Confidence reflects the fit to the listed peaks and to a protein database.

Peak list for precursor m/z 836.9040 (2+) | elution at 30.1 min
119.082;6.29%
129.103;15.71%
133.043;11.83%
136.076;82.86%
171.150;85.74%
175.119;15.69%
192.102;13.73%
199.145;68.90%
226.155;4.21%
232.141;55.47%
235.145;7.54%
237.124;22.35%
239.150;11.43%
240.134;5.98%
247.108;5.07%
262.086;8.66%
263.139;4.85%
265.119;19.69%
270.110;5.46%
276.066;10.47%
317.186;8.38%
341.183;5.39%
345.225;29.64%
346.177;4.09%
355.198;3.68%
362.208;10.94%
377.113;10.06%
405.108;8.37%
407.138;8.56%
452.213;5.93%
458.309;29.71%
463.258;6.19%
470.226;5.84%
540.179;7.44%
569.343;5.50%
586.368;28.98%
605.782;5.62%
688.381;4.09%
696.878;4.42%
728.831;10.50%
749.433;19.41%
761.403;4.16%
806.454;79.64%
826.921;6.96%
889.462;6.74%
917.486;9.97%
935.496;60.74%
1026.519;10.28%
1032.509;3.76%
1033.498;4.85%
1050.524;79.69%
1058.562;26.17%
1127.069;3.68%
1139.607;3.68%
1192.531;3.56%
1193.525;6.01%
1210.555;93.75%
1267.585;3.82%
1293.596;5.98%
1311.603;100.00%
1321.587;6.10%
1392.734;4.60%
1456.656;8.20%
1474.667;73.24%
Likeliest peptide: VVYTC(+57.02)DEGYQLLGR (99%)
PTMs: carbamidomethylation on C5
Monoisotopic mass: 1671.7927 Da
Precursor error: +0.5 ppm
Intensity explained: 85%
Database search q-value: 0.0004
Observed mass: 1671.793 Da
Order not fixed by the main ion series: none
Labelled peaks:
133.04: imm(C(cam))
136.08: imm(Y)
171.15: a2
175.12: y1
199.15: b2
232.14: y2
235.15: internal VY-CO
237.12: internal YT-CO
247.11: internal YT-H2O
262.09: internal TC(+57.02)
263.14: internal VY
265.12: internal YT
276.07: internal C(+57.02)D
345.23: y3
362.21: b3
377.11: internal TC(+57.02)D
405.11: internal C(+57.02)DE
458.31: y4
463.26: b4
540.18: internal YTC(+57.02)D
569.34: y5-NH3
586.37: y5
605.78: y10(2+)
728.83: y12-H2O(2+)
749.43: y6
806.45: y7
917.49: y8-H2O
935.50: y8
1032.51: y9-H2O
1033.50: y9-NH3
1050.52: y9
1193.53: y10-NH3
1210.56: y10
1293.60: y11-H2O
1311.60: y11
1456.66: y12-H2O
1474.67: y12

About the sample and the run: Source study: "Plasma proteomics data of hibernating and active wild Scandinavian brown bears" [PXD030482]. The sample is from Ursus arctos arctos. Sample details: material: blood plasma (EDTA); extract: 50K MWCO filter permeate. The digestion used trypsin. Mass spectrometer Q Exactive HF, fragmentation HCD.